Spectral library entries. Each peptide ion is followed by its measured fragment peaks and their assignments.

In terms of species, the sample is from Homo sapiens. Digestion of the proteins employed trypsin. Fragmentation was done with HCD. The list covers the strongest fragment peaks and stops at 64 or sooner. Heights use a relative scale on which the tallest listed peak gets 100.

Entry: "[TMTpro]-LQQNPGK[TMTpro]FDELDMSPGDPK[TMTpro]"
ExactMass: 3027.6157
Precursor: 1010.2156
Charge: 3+
mz_array: [548.373, 817.473, 788.458, 418.299, 305.215, 230.171, 451.321, 546.357, 764.463, 863.534, 674.416, 665.396, 997.544, 390.305, 863.443, 227.751, 233.181, 819.472, 883.487, 818.971, 1206.637, 388.289, 982.527, 904.506, 566.327, 547.367, 663.398, 687.919, 849.482, 1035.548, 760.463, 946.568, 110.072, 992.507, 1693.814, 232.178, 392.251, 1106.583, 1437.241, 404.284, 394.255, 940.035, 1150.572, 391.248, 564.403, 845.432, 897.463, 1424.711, 747.457, 1241.129, 776.411, 646.423, 319.209, 869.481, 388.235, 1121.590, 590.350, 978.524, 835.451, 1476.790, 637.401, 596.265, 1093.094, 1434.731]
intensity_array: [100, 22, 21, 15, 15, 15, 13, 11, 11, 11, 11, 10, 10, 8, 7, 7, 7, 7, 6, 6, 6, 5, 5, 5, 5, 5, 4, 4, 4, 4, 4, 4, 4, 4, 3, 3, 3, 3, 3, 3, 3, 3, 3, 3, 3, 3, 2, 2, 2, 2, 2, 2, 2, 2, 2, 2, 2, 2, 2, 2, 2, 2, 2, 2]
ion: ["y2", "y5", "b4", "b1", "whole tag", null, "y1", "b2", null, null, "b3", null, "b12 2+", "a1", null, null, null, "b9 2+ iso1", "b10 2+", "b9 2+", null, null, null, "y6", null, null, "y3", "b7 2+", "internal PGK[TMTpro]FD", "y7", "a4", null, null, null, null, null, null, "b14 2+", null, null, null, "b11 2+", "y8", null, null, null, null, null, null, "b17 2+", null, "a3", null, null, null, null, null, "internal PGK[TMTpro]FDE", null, null, "internal GK[TMTpro]F", null, null, null]
Estimated confidence: very high

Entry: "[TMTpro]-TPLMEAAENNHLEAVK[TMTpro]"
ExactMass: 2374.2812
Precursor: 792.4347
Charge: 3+
mz_array: [110.071, 451.322, 406.264, 750.470, 621.427, 1423.816, 863.553, 616.401, 419.260, 550.389, 1428.825, 876.483, 1427.824, 305.216, 230.172, 747.441, 522.359, 653.400, 1376.687, 947.520, 532.344, 1063.598, 1422.822, 734.869, 932.559, 931.555, 757.376, 784.466, 603.380, 717.424, 818.472, 438.746, 233.181, 878.431, 1053.616, 1018.559, 1134.636, 1062.596, 1147.599, 474.264, 1375.683, 986.022, 504.349, 732.459, 743.381, 766.484, 378.269, 362.237, 1052.613, 982.578, 1262.644, 734.368, 981.576, 756.876, 787.095, 211.144, 813.919, 868.535, 251.150, 913.959, 388.290, 471.227, 977.508, 1133.632]
intensity_array: [100, 75, 59, 54, 36, 35, 34, 32, 27, 27, 23, 23, 22, 22, 21, 21, 20, 19, 19, 19, 18, 17, 17, 17, 16, 16, 16, 15, 15, 15, 15, 13, 13, 13, 13, 13, 12, 11, 11, 11, 11, 10, 10, 10, 9, 9, 9, 9, 9, 9, 8, 8, 8, 8, 8, 8, 8, 7, 7, 7, 7, 7, 7, 7]
ion: ["imm. H", "y1", "b1", "y4", "y3", null, "y5", "b3", null, "y2", null, "b5", null, "whole tag", null, "b4", null, null, null, "b6", null, null, null, null, null, null, null, null, null, null, null, null, null, null, null, "b7", null, null, "b8", null, "b10", null, null, "y4-H2O", null, null, "a1", null, null, null, null, null, null, "b11 2+", null, "internal PL", null, null, "internal HL", null, null, "internal PLME", null, null]
Estimated confidence: very high

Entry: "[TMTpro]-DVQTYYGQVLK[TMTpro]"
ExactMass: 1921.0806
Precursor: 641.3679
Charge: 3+
mz_array: [136.075, 564.403, 451.320, 748.415, 730.404, 647.368, 911.478, 519.309, 365.706, 663.472, 420.242, 893.467, 186.087, 883.483, 848.551, 349.150, 374.712, 230.171, 447.238, 704.383, 238.118, 221.092, 1131.561, 433.240, 119.049, 536.337, 305.215, 299.139, 1074.540, 720.420, 324.188, 110.071, 237.123, 626.397, 169.061, 619.374, 285.155, 867.452, 183.112, 491.315, 212.103, 1259.620, 1011.615, 200.139, 442.276, 388.288, 831.525, 563.401, 791.530, 327.134, 450.318, 193.097, 387.263, 774.503, 620.806, 240.134, 351.709, 185.165, 1046.547, 265.118, 865.473, 167.081, 646.364, 839.454]
intensity_array: [100, 54, 39, 38, 31, 27, 26, 17, 15, 15, 13, 10, 9, 8, 7, 7, 6, 6, 5, 5, 5, 5, 4, 4, 4, 4, 4, 4, 4, 4, 3, 3, 3, 3, 3, 3, 2, 2, 2, 2, 2, 2, 2, 2, 2, 2, 2, 2, 2, 2, 2, 2, 2, 2, 2, 2, 2, 1, 1, 1, 1, 1, 1, 1]
ion: ["imm. Y", "y2", "y1", "b4", "b4-H2O", "b3", "b5", "b2", null, "y3", "b1", "b5-H2O", "internal GQ", "a5", "y5", "internal YGQ", null, null, null, null, null, "internal YG", "b7", null, null, null, "whole tag", "internal YY-CO", "b6", "a4", null, null, "internal TY-CO", null, null, "a3", "internal GQV", null, null, "a2", null, "b8", "y6", null, null, null, "y5-NH3", null, "y4", "internal YY", null, "internal YG-CO", null, "y4-NH3", null, null, null, null, "a6", "internal TY", null, null, null, null]
Estimated confidence: very high

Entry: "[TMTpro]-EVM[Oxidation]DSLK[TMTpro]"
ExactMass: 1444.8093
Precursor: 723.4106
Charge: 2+
mz_array: [691.415, 735.397, 1225.697, 505.333, 434.260, 451.322, 651.438, 1224.695, 226.119, 731.391, 230.172, 607.338, 1221.685, 1220.690, 305.216, 533.328, 354.177, 849.502, 948.572, 818.423, 564.406, 931.506, 200.103, 115.087, 766.466, 795.390, 406.264, 392.248, 1219.696, 425.214, 479.279, 708.406, 1290.711, 707.406, 1289.700, 1288.708, 198.124, 913.498, 1152.657, 677.380, 920.481, 624.366, 243.145, 175.119, 1285.701, 110.071, 1077.611, 1021.534, 232.179, 268.129, 1003.521, 616.366, 348.259, 1284.699, 1208.678, 240.097, 156.076, 637.853, 388.289, 648.397, 247.108, 659.410, 792.445, 1206.678]
intensity_array: [100, 45, 42, 41, 39, 35, 33, 33, 33, 30, 28, 24, 23, 22, 19, 19, 17, 15, 14, 14, 12, 12, 12, 12, 11, 11, 11, 10, 10, 9, 9, 9, 9, 9, 8, 8, 8, 8, 8, 8, 7, 7, 7, 7, 7, 7, 7, 7, 7, 6, 6, 6, 6, 6, 6, 5, 5, 5, 5, 5, 5, 5, 5, 5]
ion: ["prec-CH4SO 2+", null, null, "a2", "b1", "y1", "y3", null, null, "b4-CH4SO", null, null, null, null, "whole tag", "b2", null, "y5-CH4SO", "y6-CH4SO", "b5-CH4SO", "y2", "b6-CH4SO", null, null, "y4", "b4", "a1", null, null, null, null, null, null, null, null, null, null, "y5", null, null, null, null, null, null, null, null, null, null, null, null, null, "b3-CH4SO", null, null, null, null, null, null, null, null, null, null, null, null]
Estimated confidence: very high

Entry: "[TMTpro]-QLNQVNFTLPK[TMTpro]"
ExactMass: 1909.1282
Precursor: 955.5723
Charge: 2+
mz_array: [548.373, 433.274, 788.459, 451.321, 175.119, 110.071, 305.216, 230.171, 887.527, 136.075, 546.357, 892.432, 660.400, 1001.571, 661.459, 1250.691, 1149.644, 1232.673, 405.278, 227.749, 388.289, 233.182, 1345.762, 1363.766, 760.463, 323.227, 120.081, 1148.645, 1249.693, 677.428, 763.510, 453.245, 947.561, 762.505, 518.362, 112.087, 859.534, 158.092, 138.055, 1231.669, 418.301, 339.217, 1206.666, 1756.023, 1749.988, 1754.008, 185.092, 645.428, 1023.617, 446.272, 201.124, 871.501, 288.204, 213.087, 909.575, 212.102, 232.178, 404.285, 382.211, 608.322, 633.413, 985.544, 217.082, 1188.633]
intensity_array: [100, 34, 28, 25, 23, 23, 22, 18, 17, 16, 15, 15, 13, 12, 12, 11, 11, 11, 10, 10, 9, 9, 9, 8, 7, 6, 6, 6, 6, 6, 5, 5, 5, 5, 4, 4, 4, 4, 4, 4, 4, 4, 4, 4, 4, 4, 4, 3, 3, 3, 3, 3, 3, 3, 3, 3, 3, 3, 3, 3, 3, 3, 3, 3]
ion: ["y2", "b1", "b4", "y1", null, null, "whole tag", null, "b5", null, "b2", null, "b3", "b6", "y3", null, null, null, "a1", null, null, null, null, null, "a4", null, "imm. F", "b7", "b8", null, null, null, null, "y4", "a2", null, "a5", null, null, "b8-H2O", null, null, null, null, null, null, null, null, "y6", null, null, null, null, null, "y5", null, null, null, null, null, null, null, null, null]
Estimated confidence: very high

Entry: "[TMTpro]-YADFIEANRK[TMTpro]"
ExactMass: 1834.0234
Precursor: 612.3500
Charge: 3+
mz_array: [654.342, 840.459, 837.952, 1524.789, 839.455, 451.322, 801.412, 1063.681, 1520.777, 1514.756, 1522.783, 591.352, 837.454, 675.438, 1512.757, 305.216, 701.868, 120.081, 821.543, 230.172, 1069.702, 774.505, 621.426, 404.284, 468.280, 1062.684, 1518.773, 1067.693, 1026.577, 1510.758, 604.401, 1367.763, 1025.574, 491.317, 550.389, 396.755, 914.495, 388.290, 1024.567, 1066.699, 1507.769, 775.476, 1021.560, 233.182, 1181.699, 749.391, 1247.609, 1043.536, 792.501, 1450.742, 830.944, 704.439, 539.317, 1296.722, 1496.735, 376.289, 1245.603, 921.540, 836.955, 1034.630, 1020.559, 1242.594, 1505.767, 440.284]
intensity_array: [100, 95, 81, 76, 74, 73, 67, 64, 62, 62, 57, 49, 47, 45, 45, 44, 44, 43, 42, 40, 38, 35, 34, 32, 30, 29, 29, 28, 26, 25, 23, 22, 22, 22, 21, 21, 19, 18, 17, 17, 17, 16, 16, 16, 15, 15, 15, 15, 15, 15, 14, 14, 14, 14, 14, 14, 14, 13, 13, 13, 13, 13, 13, 13]
ion: ["b3", null, null, null, null, "y1", "b4", null, null, null, null, "y7 2+", null, null, null, "whole tag", null, "imm. F", null, null, null, null, null, null, "b1", null, null, null, null, null, null, "y9", null, null, null, "y4 2+", "b5", null, null, null, null, "y4-NH3", null, null, "y7", null, null, "b6", "y4", null, null, "y3-NH3", "b2", "y8", null, null, null, "y5", null, "y6", null, null, null, "a1"]
Estimated confidence: very high